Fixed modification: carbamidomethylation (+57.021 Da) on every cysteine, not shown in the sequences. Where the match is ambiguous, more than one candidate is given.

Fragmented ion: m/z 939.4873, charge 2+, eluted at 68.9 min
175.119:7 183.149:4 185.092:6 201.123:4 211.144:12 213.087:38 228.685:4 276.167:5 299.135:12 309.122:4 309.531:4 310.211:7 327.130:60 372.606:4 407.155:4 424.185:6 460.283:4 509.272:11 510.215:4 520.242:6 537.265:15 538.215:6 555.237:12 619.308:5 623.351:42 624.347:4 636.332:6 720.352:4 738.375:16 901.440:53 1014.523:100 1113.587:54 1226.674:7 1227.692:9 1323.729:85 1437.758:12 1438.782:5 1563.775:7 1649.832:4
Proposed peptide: LDPDNPLVLYDYALTR (confidence 99%)
Mass error: +1.6 ppm
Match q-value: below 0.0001
Peak labels:
175.119	y1
183.149	internal-PL-CO
185.092	internal-DP-CO
201.123	a2
211.144	internal-PL
213.087	internal-DP
276.167	y2
310.211	internal-PLV
327.130	internal-PDN
460.283	y4
537.265	internal-PDNPL
538.215	b5-NH3
555.237	b5
623.351	y5
636.332	internal-PDNPLV
738.375	y6
901.440	y7
1014.523	y8
1113.587	y9
1226.674	y10
1323.729	y11
1437.758	y12
1649.832	y14

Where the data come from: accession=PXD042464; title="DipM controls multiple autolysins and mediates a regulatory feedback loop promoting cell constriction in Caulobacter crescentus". Material from Caulobacter vibrioides was analysed. Conditions of this sample: strain: NA1000 derivative; material: cells; extract: anti-FLAG co-immunoprecipitation after formaldehyde crosslinking. The digestion used trypsin. The spectra come from Q Exactive Plus, and fragmentation was by HCD.